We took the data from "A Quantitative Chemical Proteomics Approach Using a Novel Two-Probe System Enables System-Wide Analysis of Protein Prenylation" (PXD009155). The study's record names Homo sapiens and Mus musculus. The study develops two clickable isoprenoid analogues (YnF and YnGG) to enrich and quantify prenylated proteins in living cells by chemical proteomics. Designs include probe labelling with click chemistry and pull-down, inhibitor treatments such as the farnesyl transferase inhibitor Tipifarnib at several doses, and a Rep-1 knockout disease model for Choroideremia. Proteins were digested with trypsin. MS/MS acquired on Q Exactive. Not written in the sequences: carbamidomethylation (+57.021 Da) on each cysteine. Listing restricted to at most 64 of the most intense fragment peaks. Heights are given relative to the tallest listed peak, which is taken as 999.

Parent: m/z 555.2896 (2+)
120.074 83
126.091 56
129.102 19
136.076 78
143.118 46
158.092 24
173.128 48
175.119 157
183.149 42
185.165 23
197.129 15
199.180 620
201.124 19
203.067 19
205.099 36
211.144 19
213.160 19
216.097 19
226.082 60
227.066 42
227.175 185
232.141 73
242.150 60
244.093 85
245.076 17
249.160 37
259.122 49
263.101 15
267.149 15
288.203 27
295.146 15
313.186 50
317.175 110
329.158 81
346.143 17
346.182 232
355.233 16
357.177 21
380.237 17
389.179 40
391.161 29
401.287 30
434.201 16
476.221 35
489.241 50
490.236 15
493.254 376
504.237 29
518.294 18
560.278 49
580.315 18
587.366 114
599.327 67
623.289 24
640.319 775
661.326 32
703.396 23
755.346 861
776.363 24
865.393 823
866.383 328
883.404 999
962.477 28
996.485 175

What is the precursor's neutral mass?
Evaluating 2 × (m/z − 1.00728) gives 1108.565 Da.

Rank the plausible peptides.
LLQDFFNGR
Confidence in the match: 0.99
Other candidates: n/a

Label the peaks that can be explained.
158.092	y1-NH3+
175.119	y1+
199.180	a2+
216.097	internal QD-CO
227.175	b2+
232.141	y2+
242.150	internal LQ
244.093	internal QD
263.101	internal DF
267.149	internal FF-CO
295.146	internal FF
329.158	y3-NH3+
346.182	y3+
355.233	b3+
357.177	internal LQD
391.161	internal QDF
476.221	y4-NH3+
490.236	y8-NH3++
493.254	y4+
623.289	y5-NH3+
640.319	y5+
755.346	y6+
865.393	y7-H2O+
866.383	y7-NH3+
883.404	y7+
996.485	y8+

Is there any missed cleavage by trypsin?
Missed cleavages: none.

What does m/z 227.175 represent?
The m/z 227.175 peak is b2+, meaning the first 2 residues (LL), charge 1+.